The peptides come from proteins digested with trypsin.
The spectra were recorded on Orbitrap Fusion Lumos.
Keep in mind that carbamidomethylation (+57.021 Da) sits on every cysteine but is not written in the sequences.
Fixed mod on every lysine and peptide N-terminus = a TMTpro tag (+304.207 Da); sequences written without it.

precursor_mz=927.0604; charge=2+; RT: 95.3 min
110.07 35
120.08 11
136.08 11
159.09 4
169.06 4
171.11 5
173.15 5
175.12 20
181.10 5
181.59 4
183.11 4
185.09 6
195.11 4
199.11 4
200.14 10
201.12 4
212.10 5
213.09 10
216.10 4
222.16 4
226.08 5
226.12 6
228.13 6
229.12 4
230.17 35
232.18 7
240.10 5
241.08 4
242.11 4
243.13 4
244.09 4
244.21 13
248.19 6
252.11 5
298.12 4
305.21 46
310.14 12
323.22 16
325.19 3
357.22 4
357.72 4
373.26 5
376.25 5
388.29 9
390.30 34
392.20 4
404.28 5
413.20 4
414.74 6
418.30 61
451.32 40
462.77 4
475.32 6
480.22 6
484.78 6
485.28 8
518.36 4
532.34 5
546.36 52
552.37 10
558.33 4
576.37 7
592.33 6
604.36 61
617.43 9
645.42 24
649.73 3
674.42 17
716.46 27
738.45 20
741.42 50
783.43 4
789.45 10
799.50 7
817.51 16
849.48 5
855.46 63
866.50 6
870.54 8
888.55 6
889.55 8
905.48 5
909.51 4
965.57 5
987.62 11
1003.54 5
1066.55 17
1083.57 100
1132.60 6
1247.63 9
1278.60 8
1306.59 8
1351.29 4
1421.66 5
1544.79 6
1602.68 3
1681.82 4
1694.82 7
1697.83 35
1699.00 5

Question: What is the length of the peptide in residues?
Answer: It has 11 residues.

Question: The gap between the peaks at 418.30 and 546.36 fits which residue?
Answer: Gap 128.06: glutamine (Q), residue mass 128.06.

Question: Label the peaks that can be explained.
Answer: y1 +K = 451.32, y2 +T = 552.37, y3 +W = 738.45, y4 +Q = 866.50, y5 +V = 965.57, b1 +L = 418.30, b2 +Q = 546.36, b3 +V = 645.42, b4 +A = 716.46, b5 +T = 817.51, b6 +A = 888.55, b7 +V = 987.62, y4-NH3 = 849.48, b5-H2O = 799.50, b6-H2O = 870.54, a1 = 390.30, a2 = 518.36, a3 = 617.43, imm. W = 159.09, whole tag = 305.21

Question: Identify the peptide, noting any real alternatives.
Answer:
* LQVATAVQWTK (confidence 99%)

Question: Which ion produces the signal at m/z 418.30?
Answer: That's b1 at m/z 418.30, in other words the first residue (L), charge 1+.

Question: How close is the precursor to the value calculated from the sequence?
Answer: m/z calculated: 927.0607. Resulting error: -0.3 ppm.